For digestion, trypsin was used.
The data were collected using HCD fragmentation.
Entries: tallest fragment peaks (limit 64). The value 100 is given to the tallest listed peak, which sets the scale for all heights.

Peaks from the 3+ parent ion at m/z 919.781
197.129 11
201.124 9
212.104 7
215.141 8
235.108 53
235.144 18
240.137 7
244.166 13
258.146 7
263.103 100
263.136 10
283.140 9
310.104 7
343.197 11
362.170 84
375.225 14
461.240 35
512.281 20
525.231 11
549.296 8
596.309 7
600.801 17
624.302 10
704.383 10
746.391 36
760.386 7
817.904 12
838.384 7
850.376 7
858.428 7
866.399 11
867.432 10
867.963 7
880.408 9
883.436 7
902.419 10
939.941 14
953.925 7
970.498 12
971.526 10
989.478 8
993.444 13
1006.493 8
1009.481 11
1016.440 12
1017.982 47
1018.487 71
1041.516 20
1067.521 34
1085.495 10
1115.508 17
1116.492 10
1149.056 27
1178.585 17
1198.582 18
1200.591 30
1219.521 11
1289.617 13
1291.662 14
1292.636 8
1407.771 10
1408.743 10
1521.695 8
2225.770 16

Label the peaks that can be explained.
a2 235.11
y2-H2O 258.15
b2 263.10
b3 362.17
y3 375.23
b4 461.24
y4 512.28
a5 596.31
b5 624.30
y6 746.39
y14 2+ 817.90
y15-H2O 2+ 866.40
y7 883.44
y16 2+ 939.94
y8 970.50
y17 2+ 989.48
y18-NH3 2+ 1009.48
y18 2+ 1017.98
y18 2+ iso1 1018.49
y9 1041.52
y19 2+ 1067.52
y20 2+ 1149.06
y10 1178.59
y21 2+ 1198.58
y11 1291.66
y13 1521.70

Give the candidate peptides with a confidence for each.
DFVVYVGVEDLDDLHASHPHHVEK
Certainty: high, 99%

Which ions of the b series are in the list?
b2, b3, b4 and b5.

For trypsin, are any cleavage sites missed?
It has none.

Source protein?
Haptoglobin (J7FHC4, Leucoraja erinaceus), residues 229 to 252.